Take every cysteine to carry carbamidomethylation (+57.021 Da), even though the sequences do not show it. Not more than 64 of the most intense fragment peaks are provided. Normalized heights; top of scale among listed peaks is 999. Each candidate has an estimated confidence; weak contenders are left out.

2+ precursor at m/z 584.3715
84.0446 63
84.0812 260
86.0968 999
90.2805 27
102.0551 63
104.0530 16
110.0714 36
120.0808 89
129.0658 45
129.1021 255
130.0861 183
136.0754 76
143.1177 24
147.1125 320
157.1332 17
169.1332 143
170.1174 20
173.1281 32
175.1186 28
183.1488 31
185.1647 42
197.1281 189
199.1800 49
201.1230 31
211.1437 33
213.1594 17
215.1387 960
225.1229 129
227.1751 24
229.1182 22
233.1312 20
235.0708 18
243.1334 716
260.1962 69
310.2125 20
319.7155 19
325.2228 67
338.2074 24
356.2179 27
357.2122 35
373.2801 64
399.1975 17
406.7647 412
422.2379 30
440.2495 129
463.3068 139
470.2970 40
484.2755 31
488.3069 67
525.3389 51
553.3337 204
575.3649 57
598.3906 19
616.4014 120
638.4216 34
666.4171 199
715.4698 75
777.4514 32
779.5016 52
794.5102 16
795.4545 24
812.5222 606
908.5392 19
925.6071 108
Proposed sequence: EILPVKDIIK (confident)
Modifications: none
Chemical formula: C55H98N12O15
Theoretical neutral mass: 1166.7275 Da
Precursor mass error: +0.8 ppm
Share of listed intensity explained: 90%
Cleavages seen: 8 of 9
Residues whose order the peaks leave open: E1-I2
Peak identities: 86.0968 is imm(L/I), 215.1387 is a2, 243.1334 is b2, 812.5222 is y7, 406.7647 is y7²⁺, 147.1125 is y1, 84.0812 is imm(K-NH3), 129.1021 is y1-H2O, 553.3337 is internal PVKDI, 666.4171 is internal PVKDII, 197.1281 is internal PV, 130.0861 is y1-NH3, 169.1332 is internal PV-CO, 463.3068 is y8²⁺, 440.2495 is internal PVKD, 225.1229 is b2-H2O, 616.4014 is y5, 925.6071 is y8, 715.4698 is y6, 260.1962 is y2, 325.2228 is internal PVK, 488.3069 is y4, 373.2801 is y3, 84.0446 is imm(E-H2O), 102.0551 is a1, 575.3649 is precursor-H2O²⁺, 199.1800 is internal IL-CO, 470.2970 is y4-H2O, 357.2122 is internal KDI, 211.1437 is internal LP, 777.4514 is b7-H2O, 201.1230 is internal DI-CO, 183.1488 is internal LP-CO, 356.2179 is b3, 338.2074 is b3-H2O, 795.4545 is b7, 227.1751 is internal IL, 229.1182 is internal DI, 310.2125 is internal LPV, 908.5392 is b8, 598.3906 is y5-H2O, 794.5102 is y7-H2O

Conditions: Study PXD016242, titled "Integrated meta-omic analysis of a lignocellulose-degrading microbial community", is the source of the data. The sample: organism: SEM1b microbial consortium (Ruminiclostridium thermocellum, Coprothermobacter proteolyticus, Methanothermobacter thermautotrophicus and others); material: cells from culture; medium: spruce cellulose medium; time: 13 h. The proteins underwent trypsin digestion. Tandem mass spectra were obtained on Q Exactive by means of HCD fragmentation.